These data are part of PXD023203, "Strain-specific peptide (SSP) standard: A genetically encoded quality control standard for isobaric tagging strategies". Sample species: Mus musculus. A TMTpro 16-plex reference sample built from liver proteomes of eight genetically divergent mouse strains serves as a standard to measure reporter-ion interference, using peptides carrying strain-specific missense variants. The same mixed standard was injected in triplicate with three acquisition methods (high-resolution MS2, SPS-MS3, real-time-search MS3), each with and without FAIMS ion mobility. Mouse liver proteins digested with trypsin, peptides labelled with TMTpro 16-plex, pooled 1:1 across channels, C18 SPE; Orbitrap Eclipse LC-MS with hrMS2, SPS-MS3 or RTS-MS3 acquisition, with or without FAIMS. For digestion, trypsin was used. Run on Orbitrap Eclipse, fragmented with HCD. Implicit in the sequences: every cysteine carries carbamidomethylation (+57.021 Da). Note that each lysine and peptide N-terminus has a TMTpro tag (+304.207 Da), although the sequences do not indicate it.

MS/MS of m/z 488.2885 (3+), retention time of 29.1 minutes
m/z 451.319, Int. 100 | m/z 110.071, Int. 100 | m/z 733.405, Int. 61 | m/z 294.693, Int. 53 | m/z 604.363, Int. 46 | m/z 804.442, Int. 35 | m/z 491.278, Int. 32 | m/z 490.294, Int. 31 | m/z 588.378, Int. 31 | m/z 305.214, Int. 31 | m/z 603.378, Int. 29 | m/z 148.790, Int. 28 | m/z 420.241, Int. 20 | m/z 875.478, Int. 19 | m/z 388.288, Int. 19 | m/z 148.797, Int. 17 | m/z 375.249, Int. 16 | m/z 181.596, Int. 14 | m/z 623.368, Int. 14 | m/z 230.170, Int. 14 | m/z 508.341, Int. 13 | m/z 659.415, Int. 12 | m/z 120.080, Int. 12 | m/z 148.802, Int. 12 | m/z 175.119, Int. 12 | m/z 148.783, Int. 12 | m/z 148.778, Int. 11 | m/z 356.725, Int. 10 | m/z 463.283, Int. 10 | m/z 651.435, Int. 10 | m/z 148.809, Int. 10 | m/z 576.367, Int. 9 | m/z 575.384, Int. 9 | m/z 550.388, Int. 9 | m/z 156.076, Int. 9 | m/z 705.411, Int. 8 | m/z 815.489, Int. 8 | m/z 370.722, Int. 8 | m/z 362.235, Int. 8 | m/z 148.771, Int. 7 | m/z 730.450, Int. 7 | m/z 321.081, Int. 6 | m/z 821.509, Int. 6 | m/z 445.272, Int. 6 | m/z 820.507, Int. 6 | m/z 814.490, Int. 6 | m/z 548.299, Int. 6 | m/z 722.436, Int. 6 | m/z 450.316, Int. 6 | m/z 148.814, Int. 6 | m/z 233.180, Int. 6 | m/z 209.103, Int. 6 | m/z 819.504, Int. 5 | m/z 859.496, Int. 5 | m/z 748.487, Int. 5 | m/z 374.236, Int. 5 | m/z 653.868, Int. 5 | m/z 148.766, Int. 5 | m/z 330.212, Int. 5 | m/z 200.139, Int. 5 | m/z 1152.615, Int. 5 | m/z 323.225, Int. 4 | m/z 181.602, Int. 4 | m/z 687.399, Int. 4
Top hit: S[+27.9949]ALEAAHK
Probability correct: 90%
Not ruled out: -
Modifications: formylation on S1
Matched intensity: 57%
Backbone bonds with an ion: 7 of 7
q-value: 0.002
From protein: Alcohol dehydrogenase class-3 (Adh5, P28474)
Residues: 277-284
Fragment ions: 110.071 is immonium H, 209.103 is int. AH, 294.693 is y(2)²⁺, 305.214 is intact tag, 330.212 is y(3)²⁺, 420.241 is b(1), 451.319 is y(1), 463.283 is a(2), 491.278 is b(2), 576.367 is a(3), 588.378 is y(2), 604.363 is b(3), 659.415 is y(3), 705.411 is a(4), 730.450 is y(4), 733.405 is b(4), 804.442 is b(5), 859.496 is y(5), 875.478 is b(6)